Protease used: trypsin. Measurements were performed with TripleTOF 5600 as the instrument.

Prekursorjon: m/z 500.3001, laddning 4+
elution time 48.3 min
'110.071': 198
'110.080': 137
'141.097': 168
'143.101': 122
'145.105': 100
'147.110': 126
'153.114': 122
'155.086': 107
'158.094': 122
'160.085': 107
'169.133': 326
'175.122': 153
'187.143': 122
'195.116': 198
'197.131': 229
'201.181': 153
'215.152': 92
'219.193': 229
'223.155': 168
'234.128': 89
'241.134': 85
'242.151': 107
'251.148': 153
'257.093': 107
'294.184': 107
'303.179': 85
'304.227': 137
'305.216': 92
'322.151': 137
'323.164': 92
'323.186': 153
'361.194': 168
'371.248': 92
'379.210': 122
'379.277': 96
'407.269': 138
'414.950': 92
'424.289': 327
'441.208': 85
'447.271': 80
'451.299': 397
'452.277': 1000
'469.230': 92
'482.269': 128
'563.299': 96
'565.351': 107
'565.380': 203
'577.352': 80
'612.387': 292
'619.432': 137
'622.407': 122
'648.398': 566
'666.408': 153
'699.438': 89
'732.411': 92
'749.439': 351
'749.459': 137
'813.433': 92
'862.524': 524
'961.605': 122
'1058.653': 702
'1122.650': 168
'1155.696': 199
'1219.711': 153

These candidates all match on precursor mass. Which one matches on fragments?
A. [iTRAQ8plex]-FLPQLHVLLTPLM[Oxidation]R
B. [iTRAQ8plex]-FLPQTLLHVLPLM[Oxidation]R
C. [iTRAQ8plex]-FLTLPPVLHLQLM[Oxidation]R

Answer: C
The b and y ion matches total 3 for A, 4 for B and 8 for C.

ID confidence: 0.99
Peak labels: 175.122 is y1; 322.151 is y2; 563.299 is y4; 813.433 is y6; 1122.650 is y9; 1219.711 is y10; 452.277 is b1; 666.408 is b3; 158.094 is y1-NH3; 749.439 is y6-CH4SO; 862.524 is y7-CH4SO; 1155.696 is y10-CH4SO; 648.398 is b3-H2O; 424.289 is a1; 379.210 is HLQ internal; 447.271 is PVLH internal; 110.071 is immonium H